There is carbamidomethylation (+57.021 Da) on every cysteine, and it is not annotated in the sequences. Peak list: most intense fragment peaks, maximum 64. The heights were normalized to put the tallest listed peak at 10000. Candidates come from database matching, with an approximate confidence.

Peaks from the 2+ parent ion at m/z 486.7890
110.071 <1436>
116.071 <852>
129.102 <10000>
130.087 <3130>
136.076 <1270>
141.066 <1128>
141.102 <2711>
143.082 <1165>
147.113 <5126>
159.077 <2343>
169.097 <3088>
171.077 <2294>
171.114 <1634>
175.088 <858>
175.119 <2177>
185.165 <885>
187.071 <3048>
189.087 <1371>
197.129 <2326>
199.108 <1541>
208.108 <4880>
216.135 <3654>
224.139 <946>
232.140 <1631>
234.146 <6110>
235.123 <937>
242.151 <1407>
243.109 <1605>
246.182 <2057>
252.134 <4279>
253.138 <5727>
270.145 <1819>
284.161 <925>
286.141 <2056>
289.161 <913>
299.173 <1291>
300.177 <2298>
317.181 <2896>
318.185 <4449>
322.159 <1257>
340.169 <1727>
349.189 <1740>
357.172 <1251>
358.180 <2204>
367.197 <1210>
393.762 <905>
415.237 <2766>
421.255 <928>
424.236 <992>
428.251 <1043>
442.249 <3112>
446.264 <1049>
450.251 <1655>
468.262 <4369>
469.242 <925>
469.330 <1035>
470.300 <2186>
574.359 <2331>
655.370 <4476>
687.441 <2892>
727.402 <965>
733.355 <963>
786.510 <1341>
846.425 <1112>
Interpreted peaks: 147.11 is y1 +K, 246.18 is y2 +V, 446.26 is y4 +EA, 574.36 is y5 +K, 687.44 is y6 +I, 786.51 is y7 +V, 393.76 is y7²⁺, 187.07 is b2 +GE, 286.14 is b3 +V, 727.40 is b7, 129.10 is y1-H2O, 130.09 is y1-NH3, 428.25 is y4-H2O, 159.08 is a2
Sequence: GEVIKEAVK
Match confidence: 99%
Not ruled out: none close
Mods: none
Elemental formula: C43H77N11O14
Calculated mass: 971.5651 Da
Share of listed intensity explained: 27%
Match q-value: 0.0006
Residues the ladder does not order: G1-E2, E6-A7

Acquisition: The origin of the sample is Bombyx mori. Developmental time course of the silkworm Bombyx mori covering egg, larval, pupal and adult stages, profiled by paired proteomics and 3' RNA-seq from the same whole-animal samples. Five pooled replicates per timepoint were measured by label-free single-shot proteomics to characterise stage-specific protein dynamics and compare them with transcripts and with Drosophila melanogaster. Conditions of this sample: material: whole animal; time: egg, freshly laid (white); stage: egg. Protein digestion was performed with trypsin. The peptide ions were fragmented by HCD; the mass spectrometer was Orbitrap Exploris 480.